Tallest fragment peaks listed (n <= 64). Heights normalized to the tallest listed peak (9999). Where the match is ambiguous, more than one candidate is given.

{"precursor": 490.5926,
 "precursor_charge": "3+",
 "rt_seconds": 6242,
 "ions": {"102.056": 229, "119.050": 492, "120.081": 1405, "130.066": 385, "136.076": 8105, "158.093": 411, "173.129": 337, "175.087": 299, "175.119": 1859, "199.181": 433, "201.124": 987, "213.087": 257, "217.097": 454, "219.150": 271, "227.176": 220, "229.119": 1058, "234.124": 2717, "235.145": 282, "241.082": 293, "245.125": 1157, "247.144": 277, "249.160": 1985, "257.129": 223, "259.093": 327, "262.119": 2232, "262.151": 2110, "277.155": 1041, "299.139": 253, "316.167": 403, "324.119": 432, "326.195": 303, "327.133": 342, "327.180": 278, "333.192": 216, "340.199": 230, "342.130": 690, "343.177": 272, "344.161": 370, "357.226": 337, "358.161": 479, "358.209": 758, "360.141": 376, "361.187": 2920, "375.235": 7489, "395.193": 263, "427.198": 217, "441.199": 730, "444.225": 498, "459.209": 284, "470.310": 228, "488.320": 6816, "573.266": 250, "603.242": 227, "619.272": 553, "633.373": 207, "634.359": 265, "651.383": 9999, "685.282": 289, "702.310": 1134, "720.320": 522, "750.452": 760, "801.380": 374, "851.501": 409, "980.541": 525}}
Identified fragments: y1 175.119, y2 262.151, y3 375.235, y4 488.320, y5 651.383, y5(2+) 326.195, y6 750.452, y7 851.501, y8 980.541, b2 262.119, b3 361.187, b5 619.272, b6 720.320, y1-NH3 158.093, y2-NH3 245.125, y3-H2O 357.226, y3-NH3 358.209, y4-H2O 470.310, y5-H2O 633.373, y5-NH3 634.359, b3-H2O 343.177, b3-NH3 344.161, b6-H2O 702.310, b7-H2O 801.380, a2 234.124, a3 333.192, int. TV-CO 173.129, int. LL-CO 199.181, int. TV 201.124, int. FV-CO 219.150, int. LL 227.176, int. VE 229.119, int. EE-H2O 241.082, int. FV 247.144, int. YL-CO 249.160, int. EE 259.093, int. YL 277.155, int. EET-H2O 342.130, int. VEE 358.161, int. EET 360.141, int. VEET 459.209, immonium E 102.056, immonium F 120.081, immonium Y 136.076
Possible sequences:
* NFVEETVYLLSR - 99%
PTMs: none; Monoisotopic mass: 1468.7562 Da; Error: -0.2 ppm; Backbone bonds with an ion: 10 of 11; Measured neutral mass: 1468.756 Da; Stretches of unproven order: N1-F2

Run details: Material from Homo sapiens was analysed. Experimental condition: material: kidney tissue; method: LC-MS/MS, Q Exactive HF. Digestion: trypsin. Spectra were acquired by HCD fragmentation.